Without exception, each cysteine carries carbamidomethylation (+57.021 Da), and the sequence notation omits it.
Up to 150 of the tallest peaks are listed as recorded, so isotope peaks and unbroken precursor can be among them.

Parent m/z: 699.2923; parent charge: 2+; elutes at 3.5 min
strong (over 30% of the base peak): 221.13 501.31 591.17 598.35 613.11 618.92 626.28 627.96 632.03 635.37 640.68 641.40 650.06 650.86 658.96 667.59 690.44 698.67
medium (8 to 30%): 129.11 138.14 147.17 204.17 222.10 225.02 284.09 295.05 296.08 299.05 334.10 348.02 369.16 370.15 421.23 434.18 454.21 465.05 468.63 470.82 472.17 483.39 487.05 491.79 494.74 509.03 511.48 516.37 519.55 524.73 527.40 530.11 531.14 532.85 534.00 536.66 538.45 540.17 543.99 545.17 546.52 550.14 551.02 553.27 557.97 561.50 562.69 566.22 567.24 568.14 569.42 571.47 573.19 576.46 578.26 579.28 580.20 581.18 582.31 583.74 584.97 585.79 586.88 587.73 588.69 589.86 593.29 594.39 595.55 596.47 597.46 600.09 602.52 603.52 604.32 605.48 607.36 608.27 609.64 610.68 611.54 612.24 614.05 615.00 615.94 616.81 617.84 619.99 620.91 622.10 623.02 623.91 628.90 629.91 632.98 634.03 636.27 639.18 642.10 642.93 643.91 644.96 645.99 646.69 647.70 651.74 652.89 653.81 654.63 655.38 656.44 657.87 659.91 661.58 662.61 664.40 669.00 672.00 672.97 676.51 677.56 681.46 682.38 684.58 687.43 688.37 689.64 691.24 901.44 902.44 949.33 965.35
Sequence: SDMVM[Oxidation]MHEHHK (75%); or SDMVMM[Oxidation]HEHHK (10%)
Source protein: Peptidyl-glycine alpha-amidating monooxygenase (PAM, P19021); Location: 353-363; Protein's organism: Homo sapiens; Precursor neutral mass: 1396.570 Da
Peaks accounted for, taking the likeliest candidate: 626.28: b10(2+) | 598.35: y9(2+) | 690.44: precursor-H2O(2+) | 334.10: b3 | 284.09: y2 | 580.20: b5 | 421.23: y3 | 687.43: y5 | 965.35: y7 | 550.14: y4 | 147.17: y1

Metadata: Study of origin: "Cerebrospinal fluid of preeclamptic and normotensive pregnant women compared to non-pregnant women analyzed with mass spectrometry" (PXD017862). Sample: Homo sapiens. Recorded for this sample: material: cerebrospinal fluid; clinical group: preeclampsia. The peptides result from digestion with trypsin. The mass spectrometer was Orbitrap Fusion Lumos. Low-resolution MS/MS; allow 0.5 m/z on fragment masses.